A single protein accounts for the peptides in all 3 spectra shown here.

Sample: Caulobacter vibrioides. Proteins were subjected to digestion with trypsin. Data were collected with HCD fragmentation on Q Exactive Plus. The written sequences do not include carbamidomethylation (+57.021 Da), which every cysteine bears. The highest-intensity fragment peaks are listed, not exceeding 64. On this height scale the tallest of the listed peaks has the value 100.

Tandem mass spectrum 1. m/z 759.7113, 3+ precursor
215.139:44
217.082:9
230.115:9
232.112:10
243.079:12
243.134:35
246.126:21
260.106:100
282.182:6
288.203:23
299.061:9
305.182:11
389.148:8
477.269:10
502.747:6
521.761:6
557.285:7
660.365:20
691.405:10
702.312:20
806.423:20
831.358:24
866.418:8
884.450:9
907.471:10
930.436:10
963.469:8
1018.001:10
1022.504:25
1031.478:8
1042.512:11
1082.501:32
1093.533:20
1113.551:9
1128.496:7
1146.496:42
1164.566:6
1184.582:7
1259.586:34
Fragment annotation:
305.182 y3
477.269 y5
691.405 y7
806.423 y8
907.471 y9
1022.504 y10
1093.533 y11
1164.566 y12
1018.001 y21++
1082.501 y22++
243.134 b2
884.450 b8
1042.512 b10
521.761 b10++
1113.551 b11
557.285 b11++
1184.582 b12
502.747 y10-H2O++
215.139 a2
217.082 internal DT
230.115 internal ATG
Top candidate: LEEDGRIATGAAADTDTLTASAK
Assignment confidence: 99%
Another precursor seems to contribute: VCIDTVESGYM(+15.99)TK (2+, m/z 759.84): b2 260.106, y6 702.312, y7 831.358, y9 1031.478, y10 1146.496, y11 1259.586

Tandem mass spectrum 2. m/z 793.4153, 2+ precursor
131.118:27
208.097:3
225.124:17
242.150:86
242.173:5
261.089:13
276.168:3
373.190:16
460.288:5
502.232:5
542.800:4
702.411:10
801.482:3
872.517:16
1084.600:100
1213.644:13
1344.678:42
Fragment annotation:
276.168 y2
460.288 y4
702.411 y6
801.482 y7
872.517 y8
1084.600 y10
542.800 y10++
1213.644 y11
1344.678 y12
242.150 b2
373.190 b3
502.232 b4
225.124 b2-NH3
261.089 internal ME
Top candidate: LQMEPDAVLEAITR
Assignment confidence: 99%

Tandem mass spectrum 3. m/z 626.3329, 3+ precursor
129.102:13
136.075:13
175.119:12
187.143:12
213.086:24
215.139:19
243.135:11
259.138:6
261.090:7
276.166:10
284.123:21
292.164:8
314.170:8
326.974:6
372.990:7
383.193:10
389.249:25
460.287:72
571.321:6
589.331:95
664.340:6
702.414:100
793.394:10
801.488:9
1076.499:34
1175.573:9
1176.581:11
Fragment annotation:
175.119 y1
276.166 y2
389.249 y3
460.287 y4
589.331 y5
702.414 y6
801.488 y7
292.164 b2
664.340 b5
793.394 b6
1076.499 b9
1175.573 b10
259.138 y2-NH3
571.321 y5-H2O
187.143 internal IT-CO
213.086 internal PD
215.139 internal IT
243.135 internal LE
261.090 internal ME
284.123 internal PDA
314.170 internal LEA
383.193 internal PDAV
136.075 immonium Y
1176.581 b10 isotope
Top candidate: YKLQMEPDAVLEAITR
Assignment confidence: 98%

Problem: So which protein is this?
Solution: 2-isopropylmalate synthase (leuA, B8H607).

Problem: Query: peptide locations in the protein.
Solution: YKLQMEPDAVLEAITR (119-134), LQMEPDAVLEAITR (121-134), LEEDGRIATGAAADTDTLTASAK (476-498).

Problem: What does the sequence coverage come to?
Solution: 39 of 524 residues; coverage 7%.